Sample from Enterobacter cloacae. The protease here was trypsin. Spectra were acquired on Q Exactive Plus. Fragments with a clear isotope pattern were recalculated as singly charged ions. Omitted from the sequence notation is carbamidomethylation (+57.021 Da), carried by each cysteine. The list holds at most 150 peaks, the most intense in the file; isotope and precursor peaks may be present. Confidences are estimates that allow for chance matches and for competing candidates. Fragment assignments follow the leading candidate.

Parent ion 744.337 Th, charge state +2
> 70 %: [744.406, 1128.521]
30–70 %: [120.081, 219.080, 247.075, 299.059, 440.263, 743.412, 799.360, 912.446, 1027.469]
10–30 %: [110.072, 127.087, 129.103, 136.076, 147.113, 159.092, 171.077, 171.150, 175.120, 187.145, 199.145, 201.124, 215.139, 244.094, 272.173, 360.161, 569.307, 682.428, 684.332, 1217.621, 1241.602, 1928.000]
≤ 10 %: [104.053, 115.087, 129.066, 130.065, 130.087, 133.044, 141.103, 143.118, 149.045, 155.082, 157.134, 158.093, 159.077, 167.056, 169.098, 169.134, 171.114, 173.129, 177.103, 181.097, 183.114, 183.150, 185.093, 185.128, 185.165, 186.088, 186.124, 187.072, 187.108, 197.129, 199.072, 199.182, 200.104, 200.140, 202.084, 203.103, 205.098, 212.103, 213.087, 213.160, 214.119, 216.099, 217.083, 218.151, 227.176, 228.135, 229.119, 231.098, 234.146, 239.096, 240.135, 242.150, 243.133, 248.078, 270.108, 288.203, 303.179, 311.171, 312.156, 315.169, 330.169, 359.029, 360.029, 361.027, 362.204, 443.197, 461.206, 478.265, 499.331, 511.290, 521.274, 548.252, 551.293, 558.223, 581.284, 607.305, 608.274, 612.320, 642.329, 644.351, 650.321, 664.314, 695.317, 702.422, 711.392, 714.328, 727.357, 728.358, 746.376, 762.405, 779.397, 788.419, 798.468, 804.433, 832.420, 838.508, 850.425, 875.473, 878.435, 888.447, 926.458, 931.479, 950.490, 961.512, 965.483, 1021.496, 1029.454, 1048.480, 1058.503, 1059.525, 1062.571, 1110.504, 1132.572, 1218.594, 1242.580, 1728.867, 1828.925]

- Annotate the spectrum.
  y1 175.120
y2 272.173
y4 440.263
y5 569.307
y6 684.332
y7 799.360
y8 912.446
y9 1027.469
y10 1128.521
y11 1241.602
b2 247.075
b3 360.161
b4 461.206
y1-NH3 158.093
y5-H2O 551.293
y10-H2O 1110.504
b4-H2O 443.197
b5-H2O 558.223
a2 219.080
int PA-CO 141.103
int PA 169.098
int LT-CO 187.145
int LT-H2O 197.129
int TD-H2O 199.072
int DL-CO 201.124
int LT 215.139
int TD 217.083
int DL 229.119
int LTD-H2O 312.156
int LTD 330.169
imm M 104.053
b2 M+1 248.078

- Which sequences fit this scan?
  DMLTDLDDEPAPR
Certainty: high

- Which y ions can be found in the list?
  y1, y2, y4, y5, y6, y7, y8, y9, y10 and y11.

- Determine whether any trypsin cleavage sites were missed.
  Missed sites: 0.

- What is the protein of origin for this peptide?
  Poly(A) polymerase I (pcnB, A0A7H8UKW4), residues 445 to 457.